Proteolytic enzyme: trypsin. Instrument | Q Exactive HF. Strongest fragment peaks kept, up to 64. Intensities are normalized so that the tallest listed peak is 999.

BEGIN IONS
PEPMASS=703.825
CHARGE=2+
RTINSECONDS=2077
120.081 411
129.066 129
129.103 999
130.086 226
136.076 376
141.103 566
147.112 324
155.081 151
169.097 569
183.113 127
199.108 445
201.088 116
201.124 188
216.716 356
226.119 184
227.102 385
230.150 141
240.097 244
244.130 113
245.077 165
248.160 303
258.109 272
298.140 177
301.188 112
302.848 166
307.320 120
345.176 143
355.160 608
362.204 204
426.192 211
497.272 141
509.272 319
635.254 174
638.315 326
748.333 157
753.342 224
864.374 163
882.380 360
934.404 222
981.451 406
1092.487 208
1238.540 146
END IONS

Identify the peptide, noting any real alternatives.
* APEQVEDEFNTK (prob. 0.99)

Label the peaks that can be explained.
y1-H2O at 129.103, PEQ internal at 355.160, b2 at 169.097, a2 at 141.103, PE-CO internal at 199.108, imm(F) at 120.081, y8 at 981.451, PE internal at 227.102, y7 at 882.380, y5 at 638.315, y1 at 147.112, y4 at 509.272, y2 at 248.160, EQ internal at 258.109, EQ-H2O internal at 240.097, y1-NH3 at 130.086, y6 at 753.342, b4 at 426.192, y9-NH3 at 1092.487, y3 at 362.204, b3 at 298.140, ED internal at 245.077, y7-H2O at 864.374, y10 at 1238.540, y3-NH3 at 345.176, y2-H2O at 230.150

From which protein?
Tetratricopeptide SHNi-TPR domain-containing protein (ALT_4276, A0AAN5YHC4, Aspergillus lentulus), residues 438 to 449; the same sequence is also encoded elsewhere (other genes: 2).

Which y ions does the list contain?
y1, y2, y3, y4, y5, y6, y7, y8 and y10.

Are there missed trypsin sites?
Missed cleavages: none.